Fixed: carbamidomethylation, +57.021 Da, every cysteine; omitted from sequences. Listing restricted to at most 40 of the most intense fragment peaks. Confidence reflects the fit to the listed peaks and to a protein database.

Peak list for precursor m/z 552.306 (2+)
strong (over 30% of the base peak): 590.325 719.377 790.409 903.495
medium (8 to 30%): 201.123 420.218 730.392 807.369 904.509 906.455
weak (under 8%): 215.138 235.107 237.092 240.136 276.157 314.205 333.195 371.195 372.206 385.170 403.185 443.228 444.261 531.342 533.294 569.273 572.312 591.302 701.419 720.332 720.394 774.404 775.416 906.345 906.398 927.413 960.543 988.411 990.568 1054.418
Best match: TVLAEGLSGTR - 0.99
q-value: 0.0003 | Order not shown by the fragments: T1-V2, S8-R11
Fragment matches: b2+ (201.123); b3+ (314.205); int LAEG (371.195); y4+ (420.218); y5+ (533.294); y6-H2O+ (572.312); y6+ (590.325); y7+ (719.377); y8+ (790.409); y9+ (903.495)

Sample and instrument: The sample was sourced from Oncorhynchus mykiss. Conditions of this sample: material: posterior intestinal mucosa; treatment: Yersinia ruckeri biotype 2 (A7959-11) bath exposure; time: 3 days post exposure; extract: FASP tryptic digest. The proteins were cleaved with trypsin. The instrument was TripleTOF 5600.